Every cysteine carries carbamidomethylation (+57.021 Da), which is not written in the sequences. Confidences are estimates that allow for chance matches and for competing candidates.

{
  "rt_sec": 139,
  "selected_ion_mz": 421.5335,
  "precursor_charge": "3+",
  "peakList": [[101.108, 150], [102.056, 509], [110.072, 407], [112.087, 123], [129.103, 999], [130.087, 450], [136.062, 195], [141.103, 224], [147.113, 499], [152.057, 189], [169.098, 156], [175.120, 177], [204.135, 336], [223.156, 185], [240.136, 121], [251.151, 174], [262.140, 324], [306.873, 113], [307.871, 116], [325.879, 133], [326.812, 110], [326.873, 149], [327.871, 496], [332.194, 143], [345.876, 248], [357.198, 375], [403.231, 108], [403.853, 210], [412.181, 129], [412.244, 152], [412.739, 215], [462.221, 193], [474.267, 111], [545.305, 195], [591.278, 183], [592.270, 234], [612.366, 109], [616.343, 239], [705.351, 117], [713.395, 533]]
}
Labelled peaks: 147.113 [y1], 262.140 [y2], 462.221 [y4], 129.103 [y1-H2O], 130.087 [y1-NH3], 101.108 [K immonium], 102.056 [E immonium], 112.087 [R-NH3 immonium]
Leading candidate: RKEEEEAEDK (confidence 0.90)
Formula: C50H83N15O23; Theoretical neutral mass: 1261.5786 Da; Matched intensity: 33%; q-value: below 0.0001; Organism: Homo sapiens; Neutral mass: 1261.579 Da; Order not fixed by the main ion series: R1-E6, A7-E8

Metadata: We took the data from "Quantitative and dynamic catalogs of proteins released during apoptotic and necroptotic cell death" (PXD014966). Sample species: Homo sapiens. Sample conditions: treatment: vehicle (DMSO); time: 7 h; method: label-free. The protein sample was treated with trypsin for digestion. MS2 fragmentation method: HCD.